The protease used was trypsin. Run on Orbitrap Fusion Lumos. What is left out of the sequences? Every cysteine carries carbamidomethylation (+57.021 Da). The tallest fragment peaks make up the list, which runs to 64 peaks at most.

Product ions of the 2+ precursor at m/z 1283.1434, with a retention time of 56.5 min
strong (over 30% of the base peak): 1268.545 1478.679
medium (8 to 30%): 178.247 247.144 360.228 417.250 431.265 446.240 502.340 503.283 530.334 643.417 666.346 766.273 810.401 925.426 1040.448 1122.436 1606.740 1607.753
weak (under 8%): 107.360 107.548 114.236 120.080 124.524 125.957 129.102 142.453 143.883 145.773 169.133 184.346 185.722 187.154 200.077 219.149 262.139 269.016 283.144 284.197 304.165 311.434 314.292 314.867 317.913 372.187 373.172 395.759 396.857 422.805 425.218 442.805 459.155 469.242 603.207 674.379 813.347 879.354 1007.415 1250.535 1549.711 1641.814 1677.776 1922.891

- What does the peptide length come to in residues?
  Residue count: 25.

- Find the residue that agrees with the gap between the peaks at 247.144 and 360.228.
  The residue matching the gap of 113.084 is leucine or isoleucine (L/I), residue mass 113.084.

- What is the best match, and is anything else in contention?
  VFILGIGSTAGAPIPMDDGSYLQDK [0.98]

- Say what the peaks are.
  120.080 imm(F) | 129.102 y1-H2O | 219.149 a2 | 247.144 b2 | 262.139 y2 | 284.197 int(ILG) | 360.228 b3 | 372.187 y3-H2O | 373.172 y3-NH3 | 431.265 int(FILG) | 459.155 int(PMDD) | 502.340 a5 | 503.283 y4 | 530.334 b5 | 603.207 int(PMDDGS) | 643.417 b6 | 666.346 y5 | 810.401 y7 | 925.426 y8 | 1040.448 y9 | 1250.535 y11-H2O | 1268.545 y11 | 1478.679 y13 | 1549.711 y14 | 1606.740 y15 | 1607.753 y15 M+1 | 1677.776 y16 | 1922.891 y19

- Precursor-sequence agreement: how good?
  The theoretical value, m/z 1283.1489, yields a relative error of -4.3 ppm.